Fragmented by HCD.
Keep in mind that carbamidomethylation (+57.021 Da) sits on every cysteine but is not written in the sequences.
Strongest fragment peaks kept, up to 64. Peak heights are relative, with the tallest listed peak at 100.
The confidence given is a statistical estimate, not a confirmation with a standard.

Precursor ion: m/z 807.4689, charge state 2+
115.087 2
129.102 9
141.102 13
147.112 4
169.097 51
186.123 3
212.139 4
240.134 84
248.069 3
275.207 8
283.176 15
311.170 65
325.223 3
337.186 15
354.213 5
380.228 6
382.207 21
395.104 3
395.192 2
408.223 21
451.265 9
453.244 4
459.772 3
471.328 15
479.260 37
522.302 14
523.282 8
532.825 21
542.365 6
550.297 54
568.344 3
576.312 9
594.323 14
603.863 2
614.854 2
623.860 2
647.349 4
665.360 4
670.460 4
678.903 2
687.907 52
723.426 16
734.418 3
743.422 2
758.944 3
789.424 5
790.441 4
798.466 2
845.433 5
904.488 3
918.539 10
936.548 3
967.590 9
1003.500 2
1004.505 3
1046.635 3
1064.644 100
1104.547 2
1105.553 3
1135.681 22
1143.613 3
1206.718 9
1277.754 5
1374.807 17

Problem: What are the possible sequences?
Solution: PAAPAAAPPAEKAPVKK [99%]

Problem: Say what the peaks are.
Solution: 129.102 y1-18, 141.102 a2, 147.112 y1, 169.097 b2, 212.139 a3, 240.134 b3, 275.207 y2, 311.170 AAPA internal, 325.223 PVK internal, 337.186 b4, 380.228 a5, 395.192 PPAE internal, 408.223 b5, 451.265 a6, 471.328 y4, 479.260 b6, 522.302 a7, 523.282 PPAEK internal, 532.825 y10(2+), 542.365 y5, 550.297 b7, 568.344 y11(2+), 594.323 PPAEKA internal, 603.863 y12(2+), 647.349 b8, 670.460 y6, 678.903 y14-18(2+), 687.907 y14(2+), 723.426 y15(2+), 734.418 b16(2+), 758.944 y16(2+), 798.466 parent-18(2+), 967.590 y9, 1046.635 y10-18, 1064.644 y10, 1135.681 y11, 1143.613 b13, 1206.718 y12, 1277.754 y13, 1374.807 y14

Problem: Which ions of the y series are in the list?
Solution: y1, y2, y4, y5, y6, y9, y10, y11, y12, y13, y14, y15 and y16.

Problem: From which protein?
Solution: Histone H1.2 (H1-2, P16403), residues 6 to 22.

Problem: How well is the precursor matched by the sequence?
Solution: The error is -4.2 ppm, given a calculated m/z of 807.4723.